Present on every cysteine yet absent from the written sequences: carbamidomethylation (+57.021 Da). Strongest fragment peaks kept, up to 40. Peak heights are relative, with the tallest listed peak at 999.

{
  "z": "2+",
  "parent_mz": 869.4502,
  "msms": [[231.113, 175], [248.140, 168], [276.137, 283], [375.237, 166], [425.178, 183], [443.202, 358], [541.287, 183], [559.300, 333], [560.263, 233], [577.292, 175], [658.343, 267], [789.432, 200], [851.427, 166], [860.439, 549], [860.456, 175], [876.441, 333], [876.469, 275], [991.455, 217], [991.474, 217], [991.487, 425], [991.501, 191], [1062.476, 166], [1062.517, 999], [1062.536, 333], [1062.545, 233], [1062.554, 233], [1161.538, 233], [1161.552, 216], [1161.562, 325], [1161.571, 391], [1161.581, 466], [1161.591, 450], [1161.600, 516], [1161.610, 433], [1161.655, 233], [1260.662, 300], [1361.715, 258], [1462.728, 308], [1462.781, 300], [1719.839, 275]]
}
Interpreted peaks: y3 +SIR 375.237 | y8 876.441 | y9 +D 991.474 | y10 +A 1062.517 | y11 +V 1161.571 | y12 +V 1260.662 | y13 +T 1361.715 | y14 +T 1462.728 | b2 +QF 276.137 | b5 +TTV 577.292 | b5-H2O 559.300 | b5-NH3 560.263 | a2 248.140 | prec-H2O²⁺ 860.439
Candidates:
1) QFTTVVADSGDIESIR, very likely, 90%
Modified residues: none | Calculated mass: 1736.8581 Da | Protein: Transaldolase A (talA, P0A869) | Protein positions: 9-24 | Neutral mass: 1736.886 Da

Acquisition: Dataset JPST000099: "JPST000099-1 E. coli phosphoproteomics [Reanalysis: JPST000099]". The sample material stems from Escherichia coli. Sample details: extract: phosphopeptide enrichment. Peptides were generated by digestion with trypsin. Mass spectrometer used: TripleTOF 5600.